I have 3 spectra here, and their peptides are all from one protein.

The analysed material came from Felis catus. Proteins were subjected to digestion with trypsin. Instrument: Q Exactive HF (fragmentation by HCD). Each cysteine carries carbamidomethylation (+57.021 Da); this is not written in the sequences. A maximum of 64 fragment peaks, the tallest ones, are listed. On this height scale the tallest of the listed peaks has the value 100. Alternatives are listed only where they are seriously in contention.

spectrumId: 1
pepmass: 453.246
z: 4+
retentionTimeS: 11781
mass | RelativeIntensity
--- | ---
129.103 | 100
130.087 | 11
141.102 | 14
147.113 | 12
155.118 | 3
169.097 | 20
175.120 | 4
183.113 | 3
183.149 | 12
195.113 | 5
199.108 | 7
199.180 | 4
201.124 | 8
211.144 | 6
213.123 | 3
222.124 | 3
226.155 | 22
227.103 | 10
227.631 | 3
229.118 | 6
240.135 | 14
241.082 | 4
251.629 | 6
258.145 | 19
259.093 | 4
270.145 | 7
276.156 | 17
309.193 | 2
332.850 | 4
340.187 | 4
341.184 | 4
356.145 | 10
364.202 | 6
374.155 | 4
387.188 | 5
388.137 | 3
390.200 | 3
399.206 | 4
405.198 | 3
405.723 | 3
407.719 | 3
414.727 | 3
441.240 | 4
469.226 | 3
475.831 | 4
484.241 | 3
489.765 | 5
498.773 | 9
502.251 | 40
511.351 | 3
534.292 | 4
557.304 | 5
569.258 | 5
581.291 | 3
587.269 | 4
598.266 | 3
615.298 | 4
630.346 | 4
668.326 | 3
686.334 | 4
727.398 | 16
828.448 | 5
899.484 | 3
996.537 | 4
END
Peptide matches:
1. KVEEEKAPATPKPEEK [0.99]
Fragment assignments: 129.10 [y1-H2O], 130.09 [y1-NH3], 141.10 [int AP-CO], 147.11 [y1], 169.10 [int AP], 199.11 [int TP], 201.12 [int VE-CO], 211.14 [b2-NH3], 226.16 [int PK], 227.10 [int PE], 229.12 [int VE], 240.14 [int APA], 241.08 [int EE-H2O], 251.63 [y4++], 258.15 [y2-H2O], 259.09 [int EE], 270.15 [int PAT], 276.16 [y2], 332.85 [y9+++], 340.19 [b3-NH3], 341.18 [int APAT], 356.15 [int PEE], 364.20 [y6++], 387.19 [y3-H2O], 388.14 [int EEE], 399.21 [b7-NH3++], 405.20 [y3], 405.72 [y7-H2O++], 407.72 [b7++], 414.73 [y7++], 441.24 [y8-H2O++], 469.23 [b4-NH3], 484.24 [y4-H2O], 489.77 [y9-H2O++], 498.77 [y9++], 502.25 [y4], 534.29 [y10++], 581.29 [int PKPEE], 598.27 [b5-NH3], 615.30 [b5], 630.35 [y5], 727.40 [y6], 828.45 [y7], 899.48 [y8], 996.54 [y9]

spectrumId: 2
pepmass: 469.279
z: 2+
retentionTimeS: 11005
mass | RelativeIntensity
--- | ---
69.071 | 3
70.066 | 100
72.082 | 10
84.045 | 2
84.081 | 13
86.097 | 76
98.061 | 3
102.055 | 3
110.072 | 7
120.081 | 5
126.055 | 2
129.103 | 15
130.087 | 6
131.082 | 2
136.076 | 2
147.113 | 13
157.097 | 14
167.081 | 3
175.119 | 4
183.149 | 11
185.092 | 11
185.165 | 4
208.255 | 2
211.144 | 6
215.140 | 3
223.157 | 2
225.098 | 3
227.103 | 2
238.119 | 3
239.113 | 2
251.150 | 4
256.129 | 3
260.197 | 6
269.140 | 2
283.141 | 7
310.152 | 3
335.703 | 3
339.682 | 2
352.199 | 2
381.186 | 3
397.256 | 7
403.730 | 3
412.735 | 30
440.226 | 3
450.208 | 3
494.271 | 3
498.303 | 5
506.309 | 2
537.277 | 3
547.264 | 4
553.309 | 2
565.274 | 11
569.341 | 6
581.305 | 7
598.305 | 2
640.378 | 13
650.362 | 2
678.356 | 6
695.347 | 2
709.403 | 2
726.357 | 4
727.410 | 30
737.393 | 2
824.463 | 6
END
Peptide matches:
1. IPSAATHIK [0.99]
Fragment assignments: 70.07 [P immonium], 84.08 [K-NH3 immonium], 86.10 [L/I immonium], 110.07 [H immonium], 129.10 [y1-H2O], 130.09 [y1-NH3], 147.11 [y1], 157.10 [int PS-CO], 167.08 [int PS-H2O], 183.15 [a2], 185.09 [int PS], 211.14 [b2], 223.16 [int HI-CO], 238.12 [int PSA-H2O], 239.11 [int TH], 251.15 [int HI], 256.13 [int PSA], 260.20 [y2], 310.15 [int ATH], 339.68 [b7++], 352.20 [int THI], 381.19 [int AATH], 397.26 [y3], 403.73 [y8-H2O++], 412.74 [y8++], 498.30 [y4], 565.27 [int PSAATH], 569.34 [y5], 640.38 [y6], 650.36 [a7], 678.36 [b7], 709.40 [y7-H2O], 727.41 [y7], 824.46 [y8]

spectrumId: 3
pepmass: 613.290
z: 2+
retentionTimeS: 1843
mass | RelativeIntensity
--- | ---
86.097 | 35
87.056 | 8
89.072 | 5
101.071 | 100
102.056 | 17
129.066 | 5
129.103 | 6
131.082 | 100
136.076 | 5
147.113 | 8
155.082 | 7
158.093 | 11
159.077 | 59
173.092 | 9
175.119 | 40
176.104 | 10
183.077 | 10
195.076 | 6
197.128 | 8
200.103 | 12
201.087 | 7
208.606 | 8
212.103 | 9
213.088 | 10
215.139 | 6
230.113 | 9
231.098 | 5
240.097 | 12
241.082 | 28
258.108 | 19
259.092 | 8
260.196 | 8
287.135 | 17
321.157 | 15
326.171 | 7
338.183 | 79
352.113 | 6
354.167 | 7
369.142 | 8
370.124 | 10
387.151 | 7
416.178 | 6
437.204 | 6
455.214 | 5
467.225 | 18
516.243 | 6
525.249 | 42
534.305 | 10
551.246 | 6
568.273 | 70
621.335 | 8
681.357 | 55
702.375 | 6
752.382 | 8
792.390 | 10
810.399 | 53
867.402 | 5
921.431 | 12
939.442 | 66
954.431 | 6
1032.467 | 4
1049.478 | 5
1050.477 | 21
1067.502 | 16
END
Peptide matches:
1. SAQEEITEYR [0.99]
Fragment assignments: 86.10 [L/I immonium], 101.07 [Q immonium], 102.06 [E immonium], 131.08 [a2], 136.08 [Y immonium], 158.09 [y1-NH3], 159.08 [b2], 175.12 [y1], 197.13 [int IT-H2O], 200.10 [int AQ], 213.09 [int TE-H2O], 215.14 [int IT], 230.11 [int QE-CO], 231.10 [int TE], 240.10 [int QE-H2O], 241.08 [int EE-H2O], 258.11 [int QE], 259.09 [int EE], 287.14 [b3], 321.16 [y2-NH3], 338.18 [y2], 369.14 [int QEE-H2O], 387.15 [int QEE], 416.18 [b4], 467.23 [y3], 525.25 [y8-H2O++], 551.25 [y4-NH3], 568.27 [y4], 681.36 [y5], 792.39 [y6-H2O], 810.40 [y6], 921.43 [y7-H2O], 939.44 [y7], 1050.48 [y8-NH3], 1067.50 [y8]

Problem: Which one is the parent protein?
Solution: IF rod domain-containing protein (NEFH, A0ABI7ZCU4).

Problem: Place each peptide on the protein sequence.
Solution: SAQEEITEYR (310-319), IPSAATHIK (426-434), KVEEEKAPATPKPEEK (916-931).

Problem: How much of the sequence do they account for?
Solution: 3% coverage, from 35 of 1098 residues.